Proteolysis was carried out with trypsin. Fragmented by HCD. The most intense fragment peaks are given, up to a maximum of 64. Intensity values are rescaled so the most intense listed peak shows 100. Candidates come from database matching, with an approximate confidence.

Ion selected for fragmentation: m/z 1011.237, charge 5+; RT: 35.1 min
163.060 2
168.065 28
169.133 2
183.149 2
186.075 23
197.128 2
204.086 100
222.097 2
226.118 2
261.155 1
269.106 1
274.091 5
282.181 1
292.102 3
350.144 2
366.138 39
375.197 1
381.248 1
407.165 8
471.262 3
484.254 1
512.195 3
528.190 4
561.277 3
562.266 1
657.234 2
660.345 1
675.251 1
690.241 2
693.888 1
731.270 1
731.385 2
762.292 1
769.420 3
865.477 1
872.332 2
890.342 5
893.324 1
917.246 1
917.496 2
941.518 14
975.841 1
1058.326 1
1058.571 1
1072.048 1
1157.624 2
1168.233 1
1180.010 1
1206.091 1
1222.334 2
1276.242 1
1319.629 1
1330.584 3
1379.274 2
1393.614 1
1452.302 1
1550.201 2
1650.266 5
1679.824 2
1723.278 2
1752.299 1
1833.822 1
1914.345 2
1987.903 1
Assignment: MHYDQSQPPYYNVTAM[+15.9949]NVPIAVWNGGK, glycosylated (about 1956 Da of glycan, composition uncertain) [90%]
Measured neutral mass: 5051.149 Da
Identified fragments: 168.065: ox HexNAc-2H2O; 169.133: internal-VP-CO; 186.075: ox HexNAc-H2O; 197.128: internal-VP; 204.086: ox HexNAc; 226.118: internal-QP; 261.155: y3; 269.106: b2; 282.181: internal-PIA; 366.138: ox HexHexNAc; 375.197: y4; 381.248: internal-VPIA; 471.262: y9(2+); 512.195: ox HexHexNAcFuc; 528.190: ox Hex2HexNAc; 561.277: y5; 660.345: y6; 675.251: b5; 731.385: y7; 762.292: b6; 872.332: b7-H2O; 890.342: b7; 941.518: y9; 1276.242: Y4(3+); 1650.266: Y1(2+); 1723.278: Y1+Fuc(2+)